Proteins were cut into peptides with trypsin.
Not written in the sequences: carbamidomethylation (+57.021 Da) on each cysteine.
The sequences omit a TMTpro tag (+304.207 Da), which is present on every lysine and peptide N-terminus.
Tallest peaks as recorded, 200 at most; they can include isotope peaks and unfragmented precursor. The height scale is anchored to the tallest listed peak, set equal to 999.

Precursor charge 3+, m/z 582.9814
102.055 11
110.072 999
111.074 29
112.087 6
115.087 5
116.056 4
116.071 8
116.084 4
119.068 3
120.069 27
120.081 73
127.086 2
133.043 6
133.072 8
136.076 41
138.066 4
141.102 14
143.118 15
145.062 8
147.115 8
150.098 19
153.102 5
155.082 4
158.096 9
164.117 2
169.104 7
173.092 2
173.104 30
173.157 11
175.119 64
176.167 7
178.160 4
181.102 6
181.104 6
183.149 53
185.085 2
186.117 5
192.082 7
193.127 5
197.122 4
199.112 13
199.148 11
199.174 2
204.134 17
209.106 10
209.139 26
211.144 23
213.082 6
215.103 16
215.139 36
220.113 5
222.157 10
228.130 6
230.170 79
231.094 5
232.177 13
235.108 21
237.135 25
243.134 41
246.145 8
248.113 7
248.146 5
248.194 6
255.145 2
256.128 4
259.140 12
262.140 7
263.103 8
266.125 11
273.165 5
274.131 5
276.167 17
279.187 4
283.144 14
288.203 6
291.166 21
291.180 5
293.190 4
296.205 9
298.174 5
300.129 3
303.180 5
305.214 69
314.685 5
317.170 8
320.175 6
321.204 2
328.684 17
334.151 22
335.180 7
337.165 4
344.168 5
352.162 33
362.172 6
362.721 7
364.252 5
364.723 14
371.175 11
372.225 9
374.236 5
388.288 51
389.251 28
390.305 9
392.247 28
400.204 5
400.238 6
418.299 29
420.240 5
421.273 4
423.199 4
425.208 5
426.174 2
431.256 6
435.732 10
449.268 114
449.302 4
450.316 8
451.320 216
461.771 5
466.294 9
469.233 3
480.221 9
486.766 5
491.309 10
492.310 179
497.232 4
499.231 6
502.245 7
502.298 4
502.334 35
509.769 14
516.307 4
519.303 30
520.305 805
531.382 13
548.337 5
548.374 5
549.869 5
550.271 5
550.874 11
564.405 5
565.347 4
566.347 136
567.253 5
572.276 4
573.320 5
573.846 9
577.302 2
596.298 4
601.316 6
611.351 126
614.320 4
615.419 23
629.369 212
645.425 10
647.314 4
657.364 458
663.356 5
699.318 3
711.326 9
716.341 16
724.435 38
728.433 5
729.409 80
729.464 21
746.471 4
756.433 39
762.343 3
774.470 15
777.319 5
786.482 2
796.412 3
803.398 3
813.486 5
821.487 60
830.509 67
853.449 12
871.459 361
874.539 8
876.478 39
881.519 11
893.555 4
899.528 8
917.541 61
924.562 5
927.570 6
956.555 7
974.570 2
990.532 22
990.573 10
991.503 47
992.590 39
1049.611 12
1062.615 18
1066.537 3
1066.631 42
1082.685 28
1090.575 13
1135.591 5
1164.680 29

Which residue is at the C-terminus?
Lysine, K.

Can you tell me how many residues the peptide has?
Residues: 10.

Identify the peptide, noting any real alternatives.
1. SGAHVDFYDK [99%]

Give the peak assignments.
110.072: imm H, 111.074: imm H+i, 120.081: imm F, 136.076: imm Y, 209.106: AH internal, 209.139: HV-CO internal, 215.103: VD internal, 235.108: DF-CO internal, 237.135: HV internal, 263.103: DF internal, 266.125: GAH internal, 305.214: tag ion, 352.162: HVD internal, 362.172: VDF internal, 364.252: a1, 392.247: b1, 421.273: a2, 423.199: AHVD internal, 431.256: b2-H2O, 449.268: b2, 451.320: y1, 492.310: a3, 499.231: HVDF internal, 502.298: b3-H2O, 509.769: b7²⁺, 520.305: b3, 548.337: y2-H2O, 566.347: y2, 577.302: p-NH3³⁺, 614.320: y7²⁺, 629.369: a4, 657.364: b4, 728.433: a5, 729.409: y3, 756.433: b5, 853.449: b6-H2O, 871.459: b6, 876.478: y4, 991.503: y5, 1090.575: y6

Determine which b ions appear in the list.
b1, b2, b3, b4, b5, b6 and b7.

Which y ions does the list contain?
y1, y2, y3, y4, y5, y6 and y7.

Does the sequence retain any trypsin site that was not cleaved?
Count: 0.

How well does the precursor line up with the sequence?
That is an error of -0.6 ppm, since the calculated m/z is 582.9817.